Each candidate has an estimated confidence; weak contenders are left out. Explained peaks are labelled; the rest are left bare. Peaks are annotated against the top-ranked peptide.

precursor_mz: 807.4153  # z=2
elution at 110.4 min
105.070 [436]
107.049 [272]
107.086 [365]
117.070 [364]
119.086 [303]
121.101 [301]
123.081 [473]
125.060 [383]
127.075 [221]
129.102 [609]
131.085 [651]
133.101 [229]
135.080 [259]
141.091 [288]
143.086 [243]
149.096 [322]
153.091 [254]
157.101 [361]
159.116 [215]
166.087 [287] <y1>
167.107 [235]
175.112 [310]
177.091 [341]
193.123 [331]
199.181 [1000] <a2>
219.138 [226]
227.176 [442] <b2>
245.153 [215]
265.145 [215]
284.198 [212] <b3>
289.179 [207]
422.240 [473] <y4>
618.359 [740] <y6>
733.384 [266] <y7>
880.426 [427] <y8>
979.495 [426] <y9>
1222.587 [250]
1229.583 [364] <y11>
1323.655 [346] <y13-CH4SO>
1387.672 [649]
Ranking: {"ILGTSYVM(+15.99)DPVKGAF": "high"}
Elemental formula: C74H116N16O22S
Intensity explained: 34%
Bond coverage: 9 of 14
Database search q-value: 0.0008
Protein: Probable 2-methylcitrate dehydratase (PDH1, Q12428)
Position in protein: 101-115
Neutral mass: 1612.816 Da
Order not shown by the fragments: S5-Y6, P10-V11, K12-A14

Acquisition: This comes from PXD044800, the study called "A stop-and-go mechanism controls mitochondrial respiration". Source organism: Saccharomyces cerevisiae. Mitochondria solubilised in digitonin for blue-native PAGE slices, or in Laemmli buffer for SDS-PAGE sections; in-gel tryptic digestion; nano-LC C18 reversed phase; Orbitrap Exploris 480, positive mode, data-dependent HCD MS/MS, label-free. Protease for the digest: trypsin. The experiment used Orbitrap Exploris 480 as its mass spectrometer.